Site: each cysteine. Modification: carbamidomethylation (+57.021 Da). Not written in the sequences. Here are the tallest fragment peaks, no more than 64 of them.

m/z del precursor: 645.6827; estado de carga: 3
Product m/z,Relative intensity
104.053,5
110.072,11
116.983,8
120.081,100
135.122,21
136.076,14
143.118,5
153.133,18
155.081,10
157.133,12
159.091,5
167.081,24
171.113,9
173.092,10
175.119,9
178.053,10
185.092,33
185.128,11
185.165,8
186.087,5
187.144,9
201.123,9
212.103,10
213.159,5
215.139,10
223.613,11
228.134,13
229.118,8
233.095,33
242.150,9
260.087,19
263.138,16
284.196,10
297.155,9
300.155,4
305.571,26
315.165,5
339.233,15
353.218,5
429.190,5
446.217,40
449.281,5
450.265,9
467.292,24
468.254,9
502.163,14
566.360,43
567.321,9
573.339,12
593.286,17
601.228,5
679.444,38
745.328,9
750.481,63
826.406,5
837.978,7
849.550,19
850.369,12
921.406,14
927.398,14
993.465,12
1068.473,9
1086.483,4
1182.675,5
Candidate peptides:
* EMSGDVK[Label:13C(6)]DAFVAIVQSVK[Label:13C(6)]	almost certain, 99%
Molecular formula: C72[13C]12H139N21O28S; Precursor error: +2.1 ppm; Intensity explained: 62%; Backbone bonds with an ion: 9 of 17; Protein: Annexin A6 (Anxa6, P14824); Position in protein: 581-598; Organism: Mus musculus
Peak assignments:
153.133	y1
339.233	y3
467.292	y4
566.360	y5
679.444	y6
750.481	y7
849.550	y8
1182.675	y11
837.978	y16(2+)
1086.483	b10
593.286	b11(2+)
135.122	y1-H2O
449.281	y4-H2O
450.265	y4-NH3
502.163	b5-H2O
601.228	b6-H2O
850.369	b8-H2O
921.406	b9-H2O
1068.473	b10-H2O
233.095	a2
143.118	int. VA-CO
157.133	int. AI-CO
171.113	int. VA
185.128	int. AI
185.165	int. IV-CO
213.159	int. IV
228.134	int. VQ
260.087	int. SGD
284.196	int. VAI
297.155	int. VQS-H2O
315.165	int. VQS
468.254	int. K[Label:13C(6)]DAF
104.053	imm(M)
120.081	imm(F)

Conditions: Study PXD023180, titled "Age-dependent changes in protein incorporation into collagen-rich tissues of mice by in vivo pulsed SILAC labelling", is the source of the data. Sample: Mus musculus. Recorded for this sample: treatment: pulsed SILAC heavy lysine diet. Digestion protease: trypsin. Fragmentation method: HCD.